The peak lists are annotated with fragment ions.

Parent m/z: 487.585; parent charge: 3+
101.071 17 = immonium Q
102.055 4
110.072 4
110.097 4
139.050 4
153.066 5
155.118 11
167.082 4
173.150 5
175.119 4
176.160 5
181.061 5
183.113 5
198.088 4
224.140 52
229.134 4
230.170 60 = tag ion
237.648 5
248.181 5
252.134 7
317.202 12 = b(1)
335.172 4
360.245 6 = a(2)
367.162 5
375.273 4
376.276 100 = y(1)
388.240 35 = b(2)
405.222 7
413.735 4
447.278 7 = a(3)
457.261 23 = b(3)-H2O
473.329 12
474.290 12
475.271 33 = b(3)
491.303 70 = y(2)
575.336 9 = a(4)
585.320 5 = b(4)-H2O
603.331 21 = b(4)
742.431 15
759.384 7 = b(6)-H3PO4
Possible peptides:
* (tmt)-SASQS(ph)SLDK(tmt), 50%
* (tmt)-SASQSS(ph)LDK(tmt), 45%
Same sequence; the site is what is uncertain.
Protein: C-Jun-amino-terminal kinase-interacting protein 4 (SPAG9, O60271) | Observed mass: 1459.733 Da

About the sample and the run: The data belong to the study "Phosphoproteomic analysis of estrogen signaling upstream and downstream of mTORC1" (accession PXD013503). The specimen is from Homo sapiens. Conditions of this sample: strain: MCF-7; material: cells; mixed conditions: estrogen; estrogen plus rapamycin. Note that the instrument was Q Exactive.